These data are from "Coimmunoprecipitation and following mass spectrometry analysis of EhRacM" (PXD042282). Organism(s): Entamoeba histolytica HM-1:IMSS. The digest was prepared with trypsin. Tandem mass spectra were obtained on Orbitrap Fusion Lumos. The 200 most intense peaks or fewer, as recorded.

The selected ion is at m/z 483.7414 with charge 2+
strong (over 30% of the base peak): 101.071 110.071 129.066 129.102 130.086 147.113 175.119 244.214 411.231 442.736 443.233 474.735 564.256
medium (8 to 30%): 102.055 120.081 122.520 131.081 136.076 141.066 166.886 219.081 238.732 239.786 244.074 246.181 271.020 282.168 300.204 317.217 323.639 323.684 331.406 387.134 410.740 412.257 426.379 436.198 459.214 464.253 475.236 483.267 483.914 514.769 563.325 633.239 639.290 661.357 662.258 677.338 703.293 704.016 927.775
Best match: QGAM[+15.9949]VM[+15.9949]AVK
Probability correct: 99%
Lower-ranked matches: none found
Monoisotopic mass: 965.4674 Da
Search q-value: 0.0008
Protein: TLDc domain-containing protein (EHI_110780, C4LUC5)
Position in protein: 296-304
Taxon: Entamoeba histolytica
Measured neutral mass: 965.468 Da
Residues the ladder does not order: Q1-M4
Peak assignments: y1 at 147.113 | y2 at 246.181 | y3 at 317.217 | y4 at 464.253 | y5 at 563.325 | y5^2 at 282.168 | y1-H2O at 129.102 | y1-NH3 at 130.086 | b4-NH3 at 387.134 | b6-NH3 at 633.239 | b7-H2O at 703.293 | a1 at 101.071 | precursor-H2O^2 at 474.735 | precursor-H2O^2 iso1 at 475.236